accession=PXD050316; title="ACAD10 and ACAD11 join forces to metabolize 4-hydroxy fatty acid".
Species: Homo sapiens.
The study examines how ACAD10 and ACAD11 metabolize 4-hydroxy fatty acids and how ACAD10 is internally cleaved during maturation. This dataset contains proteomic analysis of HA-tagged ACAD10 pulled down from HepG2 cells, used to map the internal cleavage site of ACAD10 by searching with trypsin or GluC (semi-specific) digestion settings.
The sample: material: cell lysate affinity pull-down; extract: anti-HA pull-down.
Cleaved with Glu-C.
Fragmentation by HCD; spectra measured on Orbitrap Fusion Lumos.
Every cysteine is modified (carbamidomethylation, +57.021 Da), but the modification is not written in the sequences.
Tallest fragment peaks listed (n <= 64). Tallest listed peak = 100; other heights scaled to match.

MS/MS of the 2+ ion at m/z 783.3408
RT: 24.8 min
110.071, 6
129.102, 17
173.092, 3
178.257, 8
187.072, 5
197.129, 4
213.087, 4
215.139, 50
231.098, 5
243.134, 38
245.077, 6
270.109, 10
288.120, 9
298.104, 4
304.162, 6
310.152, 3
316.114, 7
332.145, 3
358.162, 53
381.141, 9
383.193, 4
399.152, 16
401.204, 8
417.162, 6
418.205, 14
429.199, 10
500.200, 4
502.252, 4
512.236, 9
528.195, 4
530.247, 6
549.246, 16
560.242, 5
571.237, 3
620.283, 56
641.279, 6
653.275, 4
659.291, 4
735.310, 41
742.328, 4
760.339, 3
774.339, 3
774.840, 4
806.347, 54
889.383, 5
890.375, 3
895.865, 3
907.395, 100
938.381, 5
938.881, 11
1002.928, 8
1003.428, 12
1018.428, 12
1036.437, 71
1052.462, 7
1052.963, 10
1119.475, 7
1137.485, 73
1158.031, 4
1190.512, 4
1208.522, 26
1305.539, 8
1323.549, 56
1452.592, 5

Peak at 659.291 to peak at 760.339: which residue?
Observed 101.048, residue mass 101.048, matched to threonine (T).

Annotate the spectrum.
[(907.395, "y8"), (1137.485, "y10"), (1036.437, "y9"), (620.283, "y5"), (1323.549, "y12"), (806.347, "y7"), (358.162, "b3"), (215.139, "a2"), (735.310, "y6"), (243.134, "b2"), (1208.522, "y11"), (549.246, "y4"), (418.205, "y3"), (1018.428, "y9-H2O"), (429.199, "b4"), (270.109, "internal DAT-H2O"), (512.236, "b5-H2O"), (288.120, "internal DAT"), (1305.539, "y12-H2O"), (401.204, "a4"), (316.114, "internal EDA"), (1119.475, "y10-H2O"), (641.279, "b6-H2O"), (417.162, "internal EDAT"), (245.077, "internal ED"), (304.162, "y2"), (530.247, "b5"), (889.383, "y8-H2O"), (231.098, "internal TE"), (1452.592, "y13"), (187.072, "internal DA"), (560.242, "y10-H2O^2"), (298.104, "internal EDA-H2O"), (653.275, "y12-H2O^2"), (659.291, "b6"), (213.087, "internal TE-H2O"), (1190.512, "y11-H2O"), (774.840, "precursor-H2O^2 M+1"), (742.328, "b7-H2O"), (502.252, "a5"), (890.375, "y8-NH3"), (760.339, "b7"), (173.092, "internal AT"), (774.339, "precursor-H2O^2"), (332.145, "internal TET")]

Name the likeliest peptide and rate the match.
{"LEDATETADAMNRE": "99%"}